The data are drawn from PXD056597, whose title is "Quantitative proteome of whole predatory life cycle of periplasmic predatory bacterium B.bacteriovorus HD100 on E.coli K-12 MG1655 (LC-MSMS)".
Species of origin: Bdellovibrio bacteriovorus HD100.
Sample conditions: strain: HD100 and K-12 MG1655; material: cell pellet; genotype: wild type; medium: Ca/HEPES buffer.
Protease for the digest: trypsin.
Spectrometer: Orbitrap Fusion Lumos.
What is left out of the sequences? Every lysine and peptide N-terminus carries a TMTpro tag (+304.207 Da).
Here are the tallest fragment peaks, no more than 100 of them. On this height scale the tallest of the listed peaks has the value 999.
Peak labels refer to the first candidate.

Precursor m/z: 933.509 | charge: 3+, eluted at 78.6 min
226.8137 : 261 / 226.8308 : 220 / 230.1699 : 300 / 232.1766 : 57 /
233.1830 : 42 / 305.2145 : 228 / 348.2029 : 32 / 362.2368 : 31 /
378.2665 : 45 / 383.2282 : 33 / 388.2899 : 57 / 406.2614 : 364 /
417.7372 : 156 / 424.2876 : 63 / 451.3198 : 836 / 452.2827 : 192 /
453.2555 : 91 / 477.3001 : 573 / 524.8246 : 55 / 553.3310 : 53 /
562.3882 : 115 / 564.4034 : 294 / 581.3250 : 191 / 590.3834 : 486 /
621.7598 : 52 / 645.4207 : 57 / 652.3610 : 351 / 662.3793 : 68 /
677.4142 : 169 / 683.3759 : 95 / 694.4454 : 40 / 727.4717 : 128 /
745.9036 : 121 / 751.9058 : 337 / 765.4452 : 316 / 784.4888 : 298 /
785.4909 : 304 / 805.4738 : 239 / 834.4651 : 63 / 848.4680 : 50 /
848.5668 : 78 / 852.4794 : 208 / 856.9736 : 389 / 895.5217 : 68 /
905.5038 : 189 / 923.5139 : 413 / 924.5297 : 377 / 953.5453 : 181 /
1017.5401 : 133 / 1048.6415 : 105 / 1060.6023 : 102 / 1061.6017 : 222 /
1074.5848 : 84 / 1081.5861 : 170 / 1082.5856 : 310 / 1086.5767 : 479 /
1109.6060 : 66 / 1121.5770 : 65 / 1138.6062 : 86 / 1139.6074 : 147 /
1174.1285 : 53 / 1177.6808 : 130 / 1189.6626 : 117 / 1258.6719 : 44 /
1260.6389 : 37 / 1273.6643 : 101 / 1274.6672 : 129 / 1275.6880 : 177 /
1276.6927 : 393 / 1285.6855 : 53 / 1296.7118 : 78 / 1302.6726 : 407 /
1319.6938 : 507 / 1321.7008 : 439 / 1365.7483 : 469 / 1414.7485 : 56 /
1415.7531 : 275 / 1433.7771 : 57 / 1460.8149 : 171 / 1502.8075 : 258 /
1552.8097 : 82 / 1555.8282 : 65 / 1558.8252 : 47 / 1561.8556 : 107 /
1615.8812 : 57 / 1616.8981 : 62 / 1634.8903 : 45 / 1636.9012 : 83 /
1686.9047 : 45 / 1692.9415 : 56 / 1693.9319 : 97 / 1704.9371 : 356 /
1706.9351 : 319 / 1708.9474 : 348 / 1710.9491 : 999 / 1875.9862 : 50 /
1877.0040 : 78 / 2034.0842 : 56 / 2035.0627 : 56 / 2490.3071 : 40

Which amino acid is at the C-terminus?
Arginine, i.e. R.

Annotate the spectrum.
305.2145  whole tag
348.2029  int PIH
424.2876  a(1)
452.2827  b(1)
524.8246  y(7)^2+
553.3310  a(2)
581.3250  b(2)
652.3610  b(3)
683.3759  y(10)^2+
745.9036  b(11)^2+
751.9058  y(11)^2+
765.4452  b(4)
834.4651  b(5)-H2O
848.4680  y(13)-NH3^2+
848.5668  y(5)
852.4794  b(5)
856.9736  y(13)^2+
895.5217  a(6)
905.5038  b(6)-H2O
923.5139  b(6)
1017.5401  y(16)^2+
1048.6415  y(7)
1086.5767  b(7)
1109.6060  y(18)^2+
1174.1285  y(19)^2+
1177.6808  y(8)
1296.7118  b(9)
1365.7483  y(10)
1415.7531  b(10)-H2O
1433.7771  b(10)
1502.8075  y(11)
1615.8812  y(12)
1616.8981  y(12) 13C
1875.9862  y(14)
1877.0040  y(14) 13C
2034.0842  y(16)

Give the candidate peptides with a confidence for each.
FEAISAYPIHGMEEAAGIKR [99%]
Another precursor seems to contribute: TAISQFEGYIK/2 at m/z 933.04, with y(1) 451.3198, b(2) 477.3001, y(2) 564.4034, b(3) 590.3834, b(4) 677.4142, y(4) 784.4888, b(5) 805.4738, y(6) 1060.6023, b(7) 1081.5861, b(8) 1138.6062, y(8) 1275.6880, b(10) 1414.7485